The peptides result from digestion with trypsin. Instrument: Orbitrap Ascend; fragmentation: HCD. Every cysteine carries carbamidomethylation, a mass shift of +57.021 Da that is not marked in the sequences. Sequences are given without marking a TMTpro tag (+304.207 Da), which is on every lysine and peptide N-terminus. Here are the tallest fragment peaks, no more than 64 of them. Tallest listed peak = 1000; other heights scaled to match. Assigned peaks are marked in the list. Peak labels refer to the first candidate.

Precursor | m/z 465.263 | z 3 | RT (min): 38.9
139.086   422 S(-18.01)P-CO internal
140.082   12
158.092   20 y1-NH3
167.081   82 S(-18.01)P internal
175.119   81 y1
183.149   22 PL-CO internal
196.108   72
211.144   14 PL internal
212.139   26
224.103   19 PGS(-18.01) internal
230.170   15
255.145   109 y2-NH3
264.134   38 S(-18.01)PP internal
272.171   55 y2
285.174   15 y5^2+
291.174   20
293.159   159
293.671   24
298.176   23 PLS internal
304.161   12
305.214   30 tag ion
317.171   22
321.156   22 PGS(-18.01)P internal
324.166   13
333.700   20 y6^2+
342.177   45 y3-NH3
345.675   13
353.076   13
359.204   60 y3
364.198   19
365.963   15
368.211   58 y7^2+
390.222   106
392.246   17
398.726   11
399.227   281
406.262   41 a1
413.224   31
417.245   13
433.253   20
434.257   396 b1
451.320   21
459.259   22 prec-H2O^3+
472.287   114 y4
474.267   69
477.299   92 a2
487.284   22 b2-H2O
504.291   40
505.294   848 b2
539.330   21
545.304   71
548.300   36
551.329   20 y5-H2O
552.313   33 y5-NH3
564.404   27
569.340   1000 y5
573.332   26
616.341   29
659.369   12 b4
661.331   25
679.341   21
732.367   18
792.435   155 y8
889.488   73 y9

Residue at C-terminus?
Arginine, R.

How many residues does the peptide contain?
A total of 11 residues.

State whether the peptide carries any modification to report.
Yes, it has dehydration on S5.

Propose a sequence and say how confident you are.
EAPGS(-18.01)PPLSPR, probability 0.90

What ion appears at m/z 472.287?
Identity of m/z 472.287: y4 - the last 4 residues (LSPR), charge 1+.